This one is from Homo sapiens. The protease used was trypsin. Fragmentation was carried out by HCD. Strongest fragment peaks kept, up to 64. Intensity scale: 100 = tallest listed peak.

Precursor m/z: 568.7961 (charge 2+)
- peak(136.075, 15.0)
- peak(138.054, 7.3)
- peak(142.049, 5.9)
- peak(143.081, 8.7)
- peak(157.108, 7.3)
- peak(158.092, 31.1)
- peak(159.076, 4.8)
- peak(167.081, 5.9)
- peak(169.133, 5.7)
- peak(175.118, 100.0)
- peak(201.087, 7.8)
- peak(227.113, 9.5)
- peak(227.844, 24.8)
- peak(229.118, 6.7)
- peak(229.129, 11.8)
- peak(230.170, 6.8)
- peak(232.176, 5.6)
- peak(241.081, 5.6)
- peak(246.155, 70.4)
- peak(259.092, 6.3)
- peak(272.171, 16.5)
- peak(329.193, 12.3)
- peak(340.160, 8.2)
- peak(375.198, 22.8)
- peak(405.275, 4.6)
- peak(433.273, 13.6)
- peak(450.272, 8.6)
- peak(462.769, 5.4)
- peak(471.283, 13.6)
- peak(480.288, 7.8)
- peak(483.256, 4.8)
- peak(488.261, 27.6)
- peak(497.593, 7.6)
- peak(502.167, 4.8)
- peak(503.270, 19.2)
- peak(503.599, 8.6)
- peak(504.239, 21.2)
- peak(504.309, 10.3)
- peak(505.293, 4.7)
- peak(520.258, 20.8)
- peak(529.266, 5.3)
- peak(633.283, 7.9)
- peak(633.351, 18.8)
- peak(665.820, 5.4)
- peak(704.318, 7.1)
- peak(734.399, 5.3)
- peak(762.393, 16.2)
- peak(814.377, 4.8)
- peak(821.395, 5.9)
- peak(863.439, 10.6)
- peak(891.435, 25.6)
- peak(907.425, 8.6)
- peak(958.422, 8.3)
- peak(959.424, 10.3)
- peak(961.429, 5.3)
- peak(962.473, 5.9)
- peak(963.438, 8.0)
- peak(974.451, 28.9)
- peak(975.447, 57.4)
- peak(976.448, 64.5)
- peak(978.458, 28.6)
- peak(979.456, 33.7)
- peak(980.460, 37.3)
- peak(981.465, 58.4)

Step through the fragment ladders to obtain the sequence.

The 2+ precursor at m/z 568.7961 corresponds to a neutral mass of 1135.578 Da.

y ions in order from the C-terminus, measured from water plus a proton (19.018):
y1 175.118: +156.100 = R
y2 246.155: +71.037 = A
y3 375.198: +129.043 = E
y4 504.239: +129.041 = E
y5 633.283: +129.044 = E
y6 704.318: +71.035 = A
End of the y ladder to MH+: 432.27 = Q with the terminal +304.21

b series | from N-terminus | start H+ (1.007):
b1 433.273: +432.266 = Q with the terminal +304.21
b2 504.309: +71.036 = A
b3 633.351: +129.042 = E
b4 762.393: +129.042 = E
b5 891.435: +129.042 = E
b6 962.473: +71.038 = A
What is left from the last b ion to MH+ less water: 156.10 = R

The matched sequence, [+304.2071]-QAEEEAR, has a theoretical mass of 1135.579 Da.

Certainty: 0.99
Peak identities: 157.108 = y1-18, 158.092 = y1-17, 175.118 = y1, 229.129 = y2-17, 246.155 = y2, 375.198 = y3, 405.275 = a1, 433.273 = b1, 504.239 = y4, 504.309 = b2, 633.283 = y5, 633.351 = b3, 704.318 = y6, 734.399 = a4, 762.393 = b4, 863.439 = a5, 891.435 = b5, 962.473 = b6